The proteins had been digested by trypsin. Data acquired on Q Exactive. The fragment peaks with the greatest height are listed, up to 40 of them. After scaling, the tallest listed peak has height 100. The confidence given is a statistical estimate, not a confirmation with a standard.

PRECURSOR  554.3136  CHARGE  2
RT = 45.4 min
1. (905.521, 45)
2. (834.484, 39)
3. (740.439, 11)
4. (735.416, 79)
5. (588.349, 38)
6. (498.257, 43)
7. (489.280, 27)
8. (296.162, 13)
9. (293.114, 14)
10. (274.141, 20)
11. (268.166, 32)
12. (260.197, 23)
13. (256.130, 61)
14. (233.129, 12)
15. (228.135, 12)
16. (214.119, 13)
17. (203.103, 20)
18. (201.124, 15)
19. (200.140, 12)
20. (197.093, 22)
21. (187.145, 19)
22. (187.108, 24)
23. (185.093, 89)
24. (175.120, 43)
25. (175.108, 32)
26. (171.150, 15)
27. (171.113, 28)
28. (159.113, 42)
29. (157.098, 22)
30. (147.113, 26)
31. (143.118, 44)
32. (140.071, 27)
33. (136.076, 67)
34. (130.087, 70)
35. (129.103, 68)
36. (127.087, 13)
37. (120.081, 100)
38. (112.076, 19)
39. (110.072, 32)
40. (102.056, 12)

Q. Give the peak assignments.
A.
ion	m/z
y1	175.120
y4	489.280
y5	588.349
y6	735.416
y7	834.484
y8	905.521
b2	203.103
b3	274.141
b2-18	185.093
b3-18	256.130
a2	175.108
internal AV-28	143.118
internal AV	171.113
internal NI-28	200.140
internal IS	201.124
internal VN	214.119
internal NI	228.135
imm F	120.081

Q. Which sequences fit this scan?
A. TTAVFVNISR (confident, 99%)

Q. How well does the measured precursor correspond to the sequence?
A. The mass error is +3.8 ppm, as the calculated m/z is 554.3115.

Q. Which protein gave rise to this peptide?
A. Glyoxylate reductase/hydroxypyruvate reductase (GRHPR, A0A3Q2GSF0), residues 236 to 245.